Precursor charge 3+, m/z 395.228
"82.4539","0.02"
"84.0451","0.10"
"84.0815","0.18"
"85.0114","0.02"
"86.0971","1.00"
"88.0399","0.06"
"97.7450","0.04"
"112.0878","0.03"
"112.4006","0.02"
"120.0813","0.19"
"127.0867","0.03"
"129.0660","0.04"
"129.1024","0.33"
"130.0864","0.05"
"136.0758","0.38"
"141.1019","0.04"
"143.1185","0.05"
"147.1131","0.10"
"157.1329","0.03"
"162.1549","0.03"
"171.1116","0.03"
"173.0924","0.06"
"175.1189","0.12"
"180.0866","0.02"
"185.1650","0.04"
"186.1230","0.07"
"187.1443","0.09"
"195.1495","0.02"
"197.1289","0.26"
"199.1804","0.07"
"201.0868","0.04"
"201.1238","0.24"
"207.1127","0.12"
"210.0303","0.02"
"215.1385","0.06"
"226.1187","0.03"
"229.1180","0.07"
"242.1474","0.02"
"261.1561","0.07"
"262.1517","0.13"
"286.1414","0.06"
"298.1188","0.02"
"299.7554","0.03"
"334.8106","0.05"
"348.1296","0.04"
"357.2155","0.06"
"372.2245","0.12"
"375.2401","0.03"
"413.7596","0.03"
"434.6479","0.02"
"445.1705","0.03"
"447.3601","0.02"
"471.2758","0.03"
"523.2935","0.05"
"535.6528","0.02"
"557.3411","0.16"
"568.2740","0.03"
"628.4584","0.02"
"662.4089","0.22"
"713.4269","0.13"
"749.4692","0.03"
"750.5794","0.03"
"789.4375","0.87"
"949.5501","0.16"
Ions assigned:
ion	m/z
imm L/I	86.0971
y1-H2O	129.1024
imm K-NH3	84.0815
y5	557.3411
y7	713.4269
y3	372.2245
imm E-H2O	84.0451
y1	147.1131
imm D	88.0399
a2	215.1385
y7++	357.2155
int(DLG)	286.1414
y1-NH3	130.0864
y8++	413.7596
y9++	471.2758
y4-NH3++	242.1474
Peptide matches:
- EIDLGVGKPQK, 0.99
Theoretical neutral mass: 1182.6608 Da; Cleavages seen: 6 of 10; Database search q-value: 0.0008; Species: Flavobacterium johnsoniae; Neutral mass: 1182.662 Da; Stretches of unproven order: E1-I2, G5-V6, G7-K8, P9-Q10

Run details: Organism of origin: Flavobacterium johnsoniae. The proteins underwent trypsin digestion. Acquisition instrument: Q Exactive Plus. Processing: isotope clusters collapsed and converted to charge 1; other peaks left as measured.